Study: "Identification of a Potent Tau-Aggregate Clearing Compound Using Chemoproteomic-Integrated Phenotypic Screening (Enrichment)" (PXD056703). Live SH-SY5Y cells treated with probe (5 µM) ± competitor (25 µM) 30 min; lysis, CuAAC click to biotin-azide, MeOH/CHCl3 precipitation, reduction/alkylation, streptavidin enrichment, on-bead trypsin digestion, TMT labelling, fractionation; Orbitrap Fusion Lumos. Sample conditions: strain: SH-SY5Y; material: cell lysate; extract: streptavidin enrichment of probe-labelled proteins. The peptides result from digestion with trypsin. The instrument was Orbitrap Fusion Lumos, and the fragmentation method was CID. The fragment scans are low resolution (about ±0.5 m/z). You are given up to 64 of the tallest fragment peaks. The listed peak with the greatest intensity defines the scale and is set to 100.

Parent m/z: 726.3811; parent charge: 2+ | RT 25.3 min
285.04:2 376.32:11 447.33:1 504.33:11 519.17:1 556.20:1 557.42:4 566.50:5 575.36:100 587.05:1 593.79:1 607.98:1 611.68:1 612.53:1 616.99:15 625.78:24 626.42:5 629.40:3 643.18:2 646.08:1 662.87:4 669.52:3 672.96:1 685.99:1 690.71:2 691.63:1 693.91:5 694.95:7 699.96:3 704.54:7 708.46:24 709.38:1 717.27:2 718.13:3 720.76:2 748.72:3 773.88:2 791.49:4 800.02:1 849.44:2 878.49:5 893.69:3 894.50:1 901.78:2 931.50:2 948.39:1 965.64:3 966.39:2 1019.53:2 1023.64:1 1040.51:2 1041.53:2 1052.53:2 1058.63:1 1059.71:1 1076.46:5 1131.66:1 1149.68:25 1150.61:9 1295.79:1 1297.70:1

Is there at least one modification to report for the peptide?
Yes, specifically a TMT 6/10/11-plex tag on K12.

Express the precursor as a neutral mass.
(m/z − 1.00728) × 2 = 1450.748 Da.

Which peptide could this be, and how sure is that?
NSTPSSSSSLQK(+229.16)
Estimated probability: 0.99
Alternative assignments: none close

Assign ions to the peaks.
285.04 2 b3-H2O
376.32 11 y1
447.33 1 ?
504.33 11 y2
519.17 1 ?
556.20 1 ?
557.42 4 ?
566.50 5 y9-H2O^2
575.36 100 y9^2
587.05 1 ?
593.79 1 ?
607.98 1 ?
611.68 1 ?
612.53 1 ?
616.99 15 y10-H2O^2
625.78 24 y10^2
626.42 5 ?
629.40 3 ?
643.18 2 ?
646.08 1 ?
662.87 4 ?
669.52 3 y11^2
672.96 1 ?
685.99 1 ?
690.71 2 ?
691.63 1 ?
693.91 5 ?
694.95 7 ?
699.96 3 ?
704.54 7 y4
708.46 24 ?
709.38 1 ?
717.27 2 ?
718.13 3 ?
720.76 2 ?
748.72 3 ?
773.88 2 ?
791.49 4 y5
800.02 1 ?
849.44 2 ?
878.49 5 y6
893.69 3 ?
894.50 1 ?
901.78 2 ?
931.50 2 ?
948.39 1 ?
965.64 3 y7
966.39 2 ?
1019.53 2 ?
1023.64 1 ?
1040.51 2 ?
1041.53 2 ?
1052.53 2 y8
1058.63 1 ?
1059.71 1 ?
1076.46 5 b11
1131.66 1 ?
1149.68 25 y9
1150.61 9 y9 13C
1295.79 1 ?
1297.70 1 ?

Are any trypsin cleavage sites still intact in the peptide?
No site was missed.